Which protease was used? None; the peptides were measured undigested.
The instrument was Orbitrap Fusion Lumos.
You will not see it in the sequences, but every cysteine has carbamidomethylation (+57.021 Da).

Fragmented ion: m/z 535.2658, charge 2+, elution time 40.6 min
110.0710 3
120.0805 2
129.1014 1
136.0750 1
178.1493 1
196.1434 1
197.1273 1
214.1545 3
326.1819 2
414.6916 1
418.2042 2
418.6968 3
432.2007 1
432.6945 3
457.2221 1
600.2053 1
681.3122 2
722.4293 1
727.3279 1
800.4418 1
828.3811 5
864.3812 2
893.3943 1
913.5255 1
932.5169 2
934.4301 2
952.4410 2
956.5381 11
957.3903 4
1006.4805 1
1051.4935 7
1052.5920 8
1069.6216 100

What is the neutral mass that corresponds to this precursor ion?
From (m/z − 1.00728) × 2 we get 1068.517 Da.

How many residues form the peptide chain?
Residues: 9.

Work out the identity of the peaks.
326.1819,y3 +HAV
457.2221,y4 +M
681.3122,y6 +SH
828.3811,y7 +F
414.6916,y7^2
952.4410,b8
727.3279,b6-17
864.3812,b7-17
432.2007,b7-18^2
432.6945,b7-17^2
934.4301,b8-18
214.1545,a2
110.0710,immonium H
120.0805,immonium F

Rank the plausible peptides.
QLFSHMHAV (prob. 0.99)

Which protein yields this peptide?
Nicastrin (NCSTN, Q92542, Homo sapiens), residues 216 to 224.

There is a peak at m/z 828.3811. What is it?
At m/z 828.3811: y7, corresponding to the last 7 residues (FSHMHAV), charge 1+.

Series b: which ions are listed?
b8.

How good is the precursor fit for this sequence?
Theoretical m/z = 535.2660, thus error = -0.4 ppm.